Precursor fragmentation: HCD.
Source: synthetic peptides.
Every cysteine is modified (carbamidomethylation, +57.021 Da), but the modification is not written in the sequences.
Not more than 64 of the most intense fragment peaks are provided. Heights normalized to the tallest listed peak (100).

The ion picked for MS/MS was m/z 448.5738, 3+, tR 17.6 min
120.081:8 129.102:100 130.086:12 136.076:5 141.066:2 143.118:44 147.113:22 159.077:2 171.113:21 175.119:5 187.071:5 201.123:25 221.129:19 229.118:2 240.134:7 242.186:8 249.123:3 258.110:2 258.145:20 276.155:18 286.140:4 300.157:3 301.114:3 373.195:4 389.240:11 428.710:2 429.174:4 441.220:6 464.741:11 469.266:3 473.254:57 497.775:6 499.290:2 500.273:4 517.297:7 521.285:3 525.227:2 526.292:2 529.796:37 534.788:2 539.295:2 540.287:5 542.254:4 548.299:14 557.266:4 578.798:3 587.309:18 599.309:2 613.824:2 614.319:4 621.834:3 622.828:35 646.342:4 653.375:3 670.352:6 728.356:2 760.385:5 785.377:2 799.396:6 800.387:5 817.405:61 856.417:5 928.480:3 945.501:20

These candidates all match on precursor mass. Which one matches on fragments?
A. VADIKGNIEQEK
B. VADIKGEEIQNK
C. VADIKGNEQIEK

C, peptide VADIKGNEQIEK. A count of matched b and y ions gives 14 for A, 11 for B and 16 for C.

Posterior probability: 0.90
Peak identities: {"129.102": "y1-H2O", "130.086": "y1-NH3", "143.118": "a2", "147.113": "y1", "159.077": "internal AD-CO", "171.113": "b2", "187.071": "internal AD", "201.123": "internal DI-CO", "229.118": "internal DI", "242.186": "internal IK", "258.110": "internal EQ", "258.145": "a3", "276.155": "y2", "286.140": "b3", "300.157": "internal ADI", "301.114": "internal GNE", "389.240": "y3", "429.174": "internal GNEQ", "464.741": "y8-NH3^2+", "473.254": "y8^2+", "499.290": "y4-H2O", "500.273": "y4-NH3", "517.297": "y4", "521.285": "y9-NH3^2+", "529.796": "y9^2+", "534.788": "b10^2+", "578.798": "y10-NH3^2+", "587.309": "y10^2+", "599.309": "b11^2+", "613.824": "y11-H2O^2+", "614.319": "y11-NH3^2+", "622.828": "y11^2+", "646.342": "y5", "760.385": "y6", "799.396": "y7-H2O", "800.387": "y7-NH3", "817.405": "y7", "928.480": "y8-NH3", "945.501": "y8"}